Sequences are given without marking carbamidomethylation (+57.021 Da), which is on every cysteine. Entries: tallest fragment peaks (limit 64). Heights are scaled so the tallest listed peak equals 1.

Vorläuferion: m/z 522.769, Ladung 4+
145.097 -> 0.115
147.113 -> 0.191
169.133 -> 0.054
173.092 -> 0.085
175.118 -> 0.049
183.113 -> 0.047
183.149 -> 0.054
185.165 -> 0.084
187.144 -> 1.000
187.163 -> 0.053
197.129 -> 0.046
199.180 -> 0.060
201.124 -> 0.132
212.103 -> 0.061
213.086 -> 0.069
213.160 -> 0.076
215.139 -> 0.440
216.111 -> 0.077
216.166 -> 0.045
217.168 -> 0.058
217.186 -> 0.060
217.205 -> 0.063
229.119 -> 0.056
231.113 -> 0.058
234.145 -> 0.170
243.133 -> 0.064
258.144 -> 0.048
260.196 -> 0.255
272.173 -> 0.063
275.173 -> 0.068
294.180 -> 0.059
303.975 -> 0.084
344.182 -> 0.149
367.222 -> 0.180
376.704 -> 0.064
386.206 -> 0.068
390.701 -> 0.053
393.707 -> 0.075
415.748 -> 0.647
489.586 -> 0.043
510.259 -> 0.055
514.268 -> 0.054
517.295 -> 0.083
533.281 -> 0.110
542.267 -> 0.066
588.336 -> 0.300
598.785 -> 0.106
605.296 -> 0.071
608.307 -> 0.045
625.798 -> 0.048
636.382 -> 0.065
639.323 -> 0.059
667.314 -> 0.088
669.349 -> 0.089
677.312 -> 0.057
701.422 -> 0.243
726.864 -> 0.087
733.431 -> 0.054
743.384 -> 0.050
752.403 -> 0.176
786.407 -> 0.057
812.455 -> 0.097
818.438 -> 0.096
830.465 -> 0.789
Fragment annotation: [(147.113, "y1"), (234.145, "y2"), (510.259, "y4"), (605.296, "y10++"), (639.323, "y16+++"), (173.092, "b2"), (667.314, "b6"), (390.701, "b7++"), (743.384, "y6-NH3"), (145.097, "a2")]
Candidates, best first:
  TANKDHLVTAYNHLFESK (0.90)
Mods: none
Formula: C93H142N26O29
Calculated monoisotopic mass: 2087.0436 Da
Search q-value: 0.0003
Protein's organism: Bos taurus
Neutral mass: 2087.047 Da
Residues the ladder does not order: T1-A2, N3-H6, T9-L14, F15-E16
Further peaks fit a co-eluting peptide: TLEIALEQK/2 at m/z 522.80, with b2 215.139, y2 275.173, b3 344.182, y4 517.295, y5 588.336, y6 701.422, y7 830.465

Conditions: The material is from Bos taurus. The sample: material: testes parenchyma. Proteins were cut into peptides with trypsin. Which instrument and fragmentation? Q Exactive and HCD.